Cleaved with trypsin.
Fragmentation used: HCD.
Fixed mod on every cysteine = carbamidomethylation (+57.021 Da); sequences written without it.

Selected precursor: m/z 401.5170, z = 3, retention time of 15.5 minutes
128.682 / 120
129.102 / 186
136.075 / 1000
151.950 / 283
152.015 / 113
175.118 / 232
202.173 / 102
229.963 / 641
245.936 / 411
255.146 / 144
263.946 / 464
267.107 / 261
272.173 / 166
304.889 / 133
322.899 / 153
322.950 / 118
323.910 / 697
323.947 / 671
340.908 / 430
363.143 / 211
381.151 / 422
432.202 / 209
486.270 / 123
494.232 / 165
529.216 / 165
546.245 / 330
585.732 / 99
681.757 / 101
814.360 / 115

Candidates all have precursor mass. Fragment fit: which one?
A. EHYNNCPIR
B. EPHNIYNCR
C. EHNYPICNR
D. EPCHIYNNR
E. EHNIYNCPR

E, which is EHNIYNCPR. The b and y ions that match come to 2 for A, 1 for B, 3 for C, 1 for D and 7 for E.

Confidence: almost certain
Assigned peaks:
| m/z | ion |
|---|---|
| 175.118 | y1 |
| 272.173 | y2 |
| 432.202 | y3 |
| 546.245 | y4 |
| 267.107 | b2 |
| 381.151 | b3 |
| 494.232 | b4 |
| 255.146 | y2-NH3 |
| 529.216 | y4-NH3 |
| 363.143 | b3-H2O |
| 136.075 | imm Y |